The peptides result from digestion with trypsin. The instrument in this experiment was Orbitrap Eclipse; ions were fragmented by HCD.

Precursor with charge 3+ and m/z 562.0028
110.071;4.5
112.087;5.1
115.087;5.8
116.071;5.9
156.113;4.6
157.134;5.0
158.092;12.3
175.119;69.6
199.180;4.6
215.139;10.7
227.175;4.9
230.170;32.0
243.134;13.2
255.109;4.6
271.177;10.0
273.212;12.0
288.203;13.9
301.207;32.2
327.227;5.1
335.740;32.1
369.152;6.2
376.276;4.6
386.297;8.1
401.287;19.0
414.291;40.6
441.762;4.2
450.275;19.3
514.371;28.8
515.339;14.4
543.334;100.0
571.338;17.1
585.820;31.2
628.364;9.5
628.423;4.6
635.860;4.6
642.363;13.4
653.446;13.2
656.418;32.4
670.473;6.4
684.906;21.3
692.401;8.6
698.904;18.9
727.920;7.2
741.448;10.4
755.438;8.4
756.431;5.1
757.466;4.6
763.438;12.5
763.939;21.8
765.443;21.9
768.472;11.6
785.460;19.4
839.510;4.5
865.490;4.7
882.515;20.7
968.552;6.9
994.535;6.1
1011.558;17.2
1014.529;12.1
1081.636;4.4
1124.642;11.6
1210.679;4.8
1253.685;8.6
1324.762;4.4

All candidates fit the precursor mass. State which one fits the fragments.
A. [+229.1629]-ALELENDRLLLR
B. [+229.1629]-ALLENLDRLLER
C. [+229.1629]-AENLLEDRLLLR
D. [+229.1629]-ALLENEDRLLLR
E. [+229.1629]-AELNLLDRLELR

A, which is [+229.1629]-ALELENDRLLLR.

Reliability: near certain
Marked peaks: 112.09 is immonium R-NH3 | 158.09 is y1-NH3 | 175.12 is y1 | 199.18 is int. LL-CO | 215.14 is int. LE-CO | 227.18 is int. LL | 230.17 is intact tag | 243.13 is int. LE | 271.18 is y2-NH3 | 273.21 is a1 | 288.20 is y2 | 301.21 is b1 | 327.23 is y5-NH3^2 | 335.74 is y5^2 | 386.30 is a2 | 401.29 is y3 | 414.29 is b2 | 441.76 is y7-NH3^2 | 450.28 is y7^2 | 514.37 is y4 | 515.34 is a3 | 543.33 is b3 | 571.34 is y9^2 | 585.82 is b8^2 | 628.42 is a4 | 635.86 is y10^2 | 642.36 is b9^2 | 653.45 is y5-NH3 | 656.42 is b4 | 670.47 is y5 | 692.40 is y11^2 | 698.90 is b10^2 | 757.47 is a5 | 768.47 is y6-NH3 | 785.46 is b5 | 882.52 is y7-NH3 | 1011.56 is y8-NH3 | 1014.53 is b7 | 1124.64 is y9-NH3 | 1253.69 is y10-NH3